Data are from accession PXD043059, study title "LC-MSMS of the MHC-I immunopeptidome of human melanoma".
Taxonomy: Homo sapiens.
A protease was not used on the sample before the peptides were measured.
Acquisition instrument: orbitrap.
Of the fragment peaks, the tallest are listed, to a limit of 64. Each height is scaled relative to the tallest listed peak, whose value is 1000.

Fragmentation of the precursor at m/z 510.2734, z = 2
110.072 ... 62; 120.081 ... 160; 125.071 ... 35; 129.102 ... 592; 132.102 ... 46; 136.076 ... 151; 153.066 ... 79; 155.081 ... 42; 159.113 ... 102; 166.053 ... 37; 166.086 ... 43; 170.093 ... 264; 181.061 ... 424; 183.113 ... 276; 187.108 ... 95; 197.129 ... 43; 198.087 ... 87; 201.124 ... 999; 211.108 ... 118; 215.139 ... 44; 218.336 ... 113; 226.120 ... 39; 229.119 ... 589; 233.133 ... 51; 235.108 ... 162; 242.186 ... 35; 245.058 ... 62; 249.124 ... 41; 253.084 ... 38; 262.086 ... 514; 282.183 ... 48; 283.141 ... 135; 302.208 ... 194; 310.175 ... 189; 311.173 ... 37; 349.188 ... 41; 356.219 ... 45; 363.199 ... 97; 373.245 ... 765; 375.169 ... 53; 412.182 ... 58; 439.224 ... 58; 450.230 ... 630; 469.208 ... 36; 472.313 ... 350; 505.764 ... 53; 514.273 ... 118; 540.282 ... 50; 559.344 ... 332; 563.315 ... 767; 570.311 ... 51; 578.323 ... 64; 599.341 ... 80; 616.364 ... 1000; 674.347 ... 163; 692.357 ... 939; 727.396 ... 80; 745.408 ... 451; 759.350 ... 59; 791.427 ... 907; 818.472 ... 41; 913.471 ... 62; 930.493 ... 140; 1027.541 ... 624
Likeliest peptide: EVVELSSTR (99%)
Molecular formula: C42H74N12O17
Backbone bonds with an ion: 5 of 8
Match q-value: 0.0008
Source protein: BTB/POZ domain-containing protein KCTD6 (KCTD6, Q8NC69)
Measured neutral mass: 1018.532 Da
Fragment ions: 201.124 a(2) | 211.108 b(2)-H2O | 229.119 b(2) | 310.175 b(3)-H2O | 363.199 y(3) | 450.230 y(4) | 563.315 y(5) | 570.311 b(5) | 674.347 y(6)-H2O | 692.357 y(6) | 791.427 y(7)